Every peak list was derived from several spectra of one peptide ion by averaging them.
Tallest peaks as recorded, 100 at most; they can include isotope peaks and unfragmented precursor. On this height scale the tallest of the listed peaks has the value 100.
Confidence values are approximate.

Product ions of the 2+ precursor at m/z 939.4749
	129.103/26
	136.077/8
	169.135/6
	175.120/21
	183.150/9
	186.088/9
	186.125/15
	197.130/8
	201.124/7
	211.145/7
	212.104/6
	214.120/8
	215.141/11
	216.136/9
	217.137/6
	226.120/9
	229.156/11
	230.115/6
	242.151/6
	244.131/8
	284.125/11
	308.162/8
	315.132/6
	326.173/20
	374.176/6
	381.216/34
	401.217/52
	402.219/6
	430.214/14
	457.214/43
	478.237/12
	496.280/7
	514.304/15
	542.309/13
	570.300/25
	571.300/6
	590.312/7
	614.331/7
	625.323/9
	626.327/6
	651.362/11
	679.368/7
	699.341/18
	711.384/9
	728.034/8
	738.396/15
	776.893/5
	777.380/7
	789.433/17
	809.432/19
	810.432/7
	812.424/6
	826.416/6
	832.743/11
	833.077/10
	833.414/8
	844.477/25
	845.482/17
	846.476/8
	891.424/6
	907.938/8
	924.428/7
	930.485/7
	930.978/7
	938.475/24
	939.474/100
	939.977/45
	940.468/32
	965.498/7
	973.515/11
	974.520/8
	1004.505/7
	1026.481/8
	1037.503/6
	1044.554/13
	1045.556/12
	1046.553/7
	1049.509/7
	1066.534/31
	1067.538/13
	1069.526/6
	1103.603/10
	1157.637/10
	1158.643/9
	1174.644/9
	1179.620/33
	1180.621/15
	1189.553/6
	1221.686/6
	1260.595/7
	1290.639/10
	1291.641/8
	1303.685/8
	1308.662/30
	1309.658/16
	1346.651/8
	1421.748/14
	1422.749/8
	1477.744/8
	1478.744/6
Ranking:
1. Q[-17.0265]TLMLELQEASHLPER - confident
Modified residues: cyclisation to pyroglutamate on Q1; Formula: C81H132N22O27S; Monoisotopic mass: 1876.9353 Da; Intensity explained: 55%; Residues whose order the peaks leave open: Q1-L3, Q8-E9, P14-E15
Peak labels: 175.12 (y1+), 183.15 (int. LP-CO), 197.13 (int. TL-H2O), 211.15 (int. LP), 215.14 (int. TL), 242.15 (int. LQ), 308.16 (b3-H2O+), 326.17 (b3+), 374.18 (int. MLE), 401.22 (y3+), 402.22 (y3+ isotope), 457.21 (b4+), 514.30 (y4+), 542.31 (a5+), 570.30 (b5+), 571.30 (b5+ isotope), 590.31 (y10++), 651.36 (y5+), 699.34 (b6+), 711.38 (y12++), 738.40 (y6+), 776.89 (y13++), 809.43 (y7+), 810.43 (y7+ isotope), 812.42 (b7+), 939.47 (parent++), 939.98 (parent++ isotope), 940.47 (parent++ 2nd isotope), 1049.51 (y9-NH3+), 1066.53 (y9+), 1067.54 (y9+ isotope), 1069.53 (b9+), 1179.62 (y10+), 1180.62 (y10+ isotope), 1308.66 (y11+), 1309.66 (y11+ isotope), 1346.65 (b12-H2O+), 1421.75 (y12+), 1422.75 (y12+ isotope), 1477.74 (b13+), 1478.74 (b13+ isotope)

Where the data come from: The sample material stems from Escherichia coli. Fragmentation technique: HCD.